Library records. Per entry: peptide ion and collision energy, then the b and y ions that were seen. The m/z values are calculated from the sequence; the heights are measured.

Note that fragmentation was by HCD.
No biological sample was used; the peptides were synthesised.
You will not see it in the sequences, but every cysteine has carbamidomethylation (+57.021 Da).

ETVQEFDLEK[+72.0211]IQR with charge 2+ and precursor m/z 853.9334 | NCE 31
175.119/100 <y1>
231.098/51 <b2>
303.178/59 <y2>
330.166/29 <b3>
416.262/35 <y3>
458.225/13 <b4>
587.267/37 <b5>
616.378/40 <y4>
625.325/1 <y9²⁺>
646.306/1 <b10²⁺>
734.336/9 <b6>
745.420/49 <y5>
789.412/3 <y12²⁺>
849.362/3 <b7>
858.504/65 <y6>
962.447/5 <b8>
973.531/93 <y7>
1120.600/69 <y8>
1249.642/82 <y9>
1377.701/37 <y10>
1476.769/7 <y11>
1532.748/1 <b12>

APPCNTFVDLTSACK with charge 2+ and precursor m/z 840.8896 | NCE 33
147.113/33 <y1>
169.097/40 <b2>
307.143/42 <y2>
378.181/13 <y3>
465.213/18 <y4>
566.260/19 <y5>
679.344/19 <y6>
756.845/24 <y13²⁺>
788.340/15 <b7>
794.371/28 <y7>
805.371/100 <y14²⁺>
893.440/25 <y8>
1040.508/18 <y9>
1115.519/18 <b10>
1141.556/13 <y10>
1255.599/17 <y11>
1415.629/13 <y12>
1512.682/75 <y13>

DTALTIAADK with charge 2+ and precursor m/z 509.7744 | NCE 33
147.113/16 <y1>
217.082/38 <b2>
262.140/26 <y2>
288.119/28 <b3>
333.177/35 <y3>
366.219/1 <y7²⁺>
401.203/3 <b4>
404.214/60 <y4>
502.251/1 <b5>
517.298/36 <y5>
618.346/100 <y6>
731.430/63 <y7>
802.467/68 <y8>

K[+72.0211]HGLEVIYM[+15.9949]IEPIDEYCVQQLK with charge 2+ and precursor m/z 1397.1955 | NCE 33
147.113/7 <y1>
260.197/10 <y2>
338.182/100 <b2>
388.255/14 <y3>
395.204/37 <b3>
508.288/21 <b4>
516.314/14 <y4>
615.382/9 <y5>
637.330/41 <b5>
736.399/61 <b6>
849.483/41 <b7>
1012.546/9 <b8>
1159.582/12 <b9>
1272.666/9 <b10>
1401.708/11 <b11>